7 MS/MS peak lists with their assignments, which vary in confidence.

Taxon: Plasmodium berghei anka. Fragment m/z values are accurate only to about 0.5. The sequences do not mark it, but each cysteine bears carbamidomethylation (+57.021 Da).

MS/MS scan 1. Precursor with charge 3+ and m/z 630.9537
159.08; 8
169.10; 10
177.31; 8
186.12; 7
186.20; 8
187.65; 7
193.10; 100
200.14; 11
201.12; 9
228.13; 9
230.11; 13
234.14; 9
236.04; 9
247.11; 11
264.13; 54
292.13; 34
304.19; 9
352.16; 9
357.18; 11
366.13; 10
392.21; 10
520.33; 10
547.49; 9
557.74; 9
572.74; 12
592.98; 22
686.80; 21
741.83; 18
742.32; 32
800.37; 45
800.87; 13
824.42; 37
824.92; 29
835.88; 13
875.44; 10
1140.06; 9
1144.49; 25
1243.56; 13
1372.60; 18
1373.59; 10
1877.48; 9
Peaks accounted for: none
Best candidate: no reliable match

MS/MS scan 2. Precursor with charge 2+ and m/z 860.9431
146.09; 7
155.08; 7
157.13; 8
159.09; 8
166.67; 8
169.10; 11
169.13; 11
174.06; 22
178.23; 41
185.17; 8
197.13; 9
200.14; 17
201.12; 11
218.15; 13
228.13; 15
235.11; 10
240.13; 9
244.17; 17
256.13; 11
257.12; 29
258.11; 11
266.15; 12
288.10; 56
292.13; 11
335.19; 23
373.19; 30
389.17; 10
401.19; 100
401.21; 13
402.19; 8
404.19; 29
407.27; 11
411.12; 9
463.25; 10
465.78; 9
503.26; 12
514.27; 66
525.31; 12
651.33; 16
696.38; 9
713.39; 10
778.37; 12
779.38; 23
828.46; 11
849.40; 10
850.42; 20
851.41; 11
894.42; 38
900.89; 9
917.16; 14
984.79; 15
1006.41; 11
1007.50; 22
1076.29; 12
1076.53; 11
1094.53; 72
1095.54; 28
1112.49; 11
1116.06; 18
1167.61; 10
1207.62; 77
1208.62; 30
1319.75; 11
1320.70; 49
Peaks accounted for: none
Best candidate: no peptide assigned

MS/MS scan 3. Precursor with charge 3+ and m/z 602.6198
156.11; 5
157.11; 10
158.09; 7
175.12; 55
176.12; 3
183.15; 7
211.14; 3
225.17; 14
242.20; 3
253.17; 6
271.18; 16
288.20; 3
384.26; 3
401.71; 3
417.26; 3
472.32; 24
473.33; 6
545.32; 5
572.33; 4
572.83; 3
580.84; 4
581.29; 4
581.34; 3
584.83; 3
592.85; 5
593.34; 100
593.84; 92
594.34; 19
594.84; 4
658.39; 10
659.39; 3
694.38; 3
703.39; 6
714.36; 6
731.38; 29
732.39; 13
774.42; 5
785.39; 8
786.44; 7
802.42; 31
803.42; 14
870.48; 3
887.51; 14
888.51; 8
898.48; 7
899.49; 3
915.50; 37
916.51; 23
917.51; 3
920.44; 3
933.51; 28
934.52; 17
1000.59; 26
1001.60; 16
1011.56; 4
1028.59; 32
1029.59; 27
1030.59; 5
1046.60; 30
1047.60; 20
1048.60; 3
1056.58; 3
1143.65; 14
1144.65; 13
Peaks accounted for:
m/z 175.12: y1 +R
m/z 288.20: y2 +I
m/z 703.39: b11²⁺
m/z 157.11: y1-H2O
m/z 271.18: y2-NH3
m/z 384.26: y3-NH3
m/z 658.39: y6-H3PO4
m/z 933.51: y8-H3PO4
m/z 731.38: y11-H2O²⁺
m/z 211.14: b2-NH3
m/z 659.39: y6-H3PO4 13C
m/z 934.52: y8-H3PO4 13C
Best candidate: NLVM[Oxidation]WN[Deamidated]FKMS[Phospho]GIIR 35% / NLVM[Oxidation]WNFKMS[Phospho]GIIR selected as M+1 35% / N[Deamidated]LVM[Oxidation]WNFKMS[Phospho]GIIR 20%

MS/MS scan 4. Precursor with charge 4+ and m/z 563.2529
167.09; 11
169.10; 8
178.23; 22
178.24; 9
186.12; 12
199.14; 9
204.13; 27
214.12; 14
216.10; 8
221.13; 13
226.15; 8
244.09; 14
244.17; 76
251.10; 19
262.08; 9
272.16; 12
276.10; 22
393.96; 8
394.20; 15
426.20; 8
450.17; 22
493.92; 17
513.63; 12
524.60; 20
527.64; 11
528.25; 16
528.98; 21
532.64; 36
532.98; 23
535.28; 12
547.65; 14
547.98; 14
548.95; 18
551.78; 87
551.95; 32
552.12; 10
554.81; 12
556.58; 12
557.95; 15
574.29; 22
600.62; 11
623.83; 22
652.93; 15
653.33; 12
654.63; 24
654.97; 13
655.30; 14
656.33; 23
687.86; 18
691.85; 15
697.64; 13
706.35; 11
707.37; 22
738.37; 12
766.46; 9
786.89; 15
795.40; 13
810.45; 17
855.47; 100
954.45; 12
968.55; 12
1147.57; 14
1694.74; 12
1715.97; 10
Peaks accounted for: none
Best candidate: no reliable match

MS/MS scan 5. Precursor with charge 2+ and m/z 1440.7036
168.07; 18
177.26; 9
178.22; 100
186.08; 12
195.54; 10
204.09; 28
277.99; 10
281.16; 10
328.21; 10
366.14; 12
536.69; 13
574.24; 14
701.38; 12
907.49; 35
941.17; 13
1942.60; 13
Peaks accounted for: none
Best candidate: no confident match

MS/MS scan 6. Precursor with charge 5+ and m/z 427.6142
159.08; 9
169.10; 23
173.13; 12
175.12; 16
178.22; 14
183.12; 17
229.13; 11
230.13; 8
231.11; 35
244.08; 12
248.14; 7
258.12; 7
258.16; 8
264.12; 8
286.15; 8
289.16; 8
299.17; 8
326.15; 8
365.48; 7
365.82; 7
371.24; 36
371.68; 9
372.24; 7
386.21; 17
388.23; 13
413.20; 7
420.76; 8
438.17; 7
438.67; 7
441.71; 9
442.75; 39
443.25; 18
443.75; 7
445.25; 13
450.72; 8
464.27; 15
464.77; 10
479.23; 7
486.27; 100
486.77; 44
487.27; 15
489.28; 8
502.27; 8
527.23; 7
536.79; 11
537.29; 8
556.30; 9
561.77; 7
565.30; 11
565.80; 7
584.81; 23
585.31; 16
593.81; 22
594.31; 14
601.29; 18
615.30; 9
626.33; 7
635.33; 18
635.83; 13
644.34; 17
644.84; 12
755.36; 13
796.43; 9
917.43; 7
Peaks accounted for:
m/z 388.23: y3 +KLK
m/z 486.27: y8²⁺
m/z 536.79: y9²⁺ +T
m/z 593.81: y10²⁺ +N
m/z 565.80: y14³⁺
m/z 371.24: y3-NH3
Best candidate: LNPDFLTM[Oxidation]NTTTLTS[Phospho]KLK 50% / LNPDFLTM[Oxidation]NTT[Phospho]TLTSKLK 20% / LNPDFLTM[Oxidation]NTTT[Phospho]LTSKLK 15% / LNPDFLTM[Oxidation]NTTTLT[Phospho]SKLK 5%

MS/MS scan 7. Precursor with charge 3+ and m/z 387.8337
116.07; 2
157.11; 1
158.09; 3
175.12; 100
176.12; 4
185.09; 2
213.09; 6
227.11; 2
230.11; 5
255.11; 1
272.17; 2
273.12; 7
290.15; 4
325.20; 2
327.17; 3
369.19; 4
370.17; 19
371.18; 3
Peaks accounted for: none
Best candidate: none found